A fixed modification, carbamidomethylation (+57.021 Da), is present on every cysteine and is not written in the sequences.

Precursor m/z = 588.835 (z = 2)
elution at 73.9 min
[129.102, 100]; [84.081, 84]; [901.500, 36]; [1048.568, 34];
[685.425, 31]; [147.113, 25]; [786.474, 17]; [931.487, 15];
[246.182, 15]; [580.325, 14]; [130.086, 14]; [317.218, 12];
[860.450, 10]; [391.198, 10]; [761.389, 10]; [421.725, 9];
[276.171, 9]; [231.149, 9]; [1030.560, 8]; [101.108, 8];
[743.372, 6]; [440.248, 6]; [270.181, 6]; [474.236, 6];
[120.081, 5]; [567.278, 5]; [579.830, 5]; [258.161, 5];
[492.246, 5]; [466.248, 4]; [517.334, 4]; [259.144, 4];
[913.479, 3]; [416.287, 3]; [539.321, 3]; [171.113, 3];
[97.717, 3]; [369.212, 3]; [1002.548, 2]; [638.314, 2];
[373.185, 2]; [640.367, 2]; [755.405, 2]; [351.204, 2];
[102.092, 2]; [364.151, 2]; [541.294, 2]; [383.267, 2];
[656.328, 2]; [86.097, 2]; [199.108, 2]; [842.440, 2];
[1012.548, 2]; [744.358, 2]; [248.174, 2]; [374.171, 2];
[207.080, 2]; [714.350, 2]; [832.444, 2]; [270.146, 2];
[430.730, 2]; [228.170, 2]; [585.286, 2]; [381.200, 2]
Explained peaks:
147.11 → y1 +K
246.18 → y2 +V
317.22 → y3 +A
416.29 → y4 +V
517.33 → y5 +T
685.43 → y7 +PA
786.47 → y8 +T
901.50 → y9 +D
1048.57 → y10 +F
276.17 → b2 +KF
391.20 → b3 +D
492.25 → b4 +T
761.39 → b7 +PAT
381.20 → b7^2
860.45 → b8 +V
430.73 → b8^2
931.49 → b9 +A
466.25 → b9^2
1030.56 → b10 +V
129.10 → y1-H2O
130.09 → y1-NH3
228.17 → y2-H2O
258.16 → b2-H2O
259.14 → b2-NH3
373.19 → b3-H2O
374.17 → b3-NH3
474.24 → b4-H2O
743.37 → b7-H2O
744.36 → b7-NH3
842.44 → b8-H2O
421.73 → b8-H2O^2
913.48 → b9-H2O
1012.55 → b10-H2O
101.11 → a1
248.17 → a2
579.83 → parent-H2O^2
580.33 → parent-NH3^2
171.11 → internal VA
199.11 → internal TP
270.15 → internal TPA
270.18 → internal VAV
364.15 → internal FDT
369.21 → internal PATV
440.25 → internal PATVA
539.32 → internal PATVAV
84.08 → Imm-K-NH3
120.08 → Imm-F
Ranked matches:
#1 KFDTPATVAVK (confidence 0.99)
Theoretical neutral mass: 1175.6550 Da; Bond coverage: 9 of 10; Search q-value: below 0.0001; Protein's organism: Staphylococcus aureus; Observed mass: 1175.655 Da

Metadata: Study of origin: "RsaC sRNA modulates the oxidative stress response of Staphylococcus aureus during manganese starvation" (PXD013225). Organism(s): Staphylococcus aureus. Recorded for this sample: material: cytoplasmic proteins; method: label-free nanoLC-MS/MS. Digestion was done with trypsin.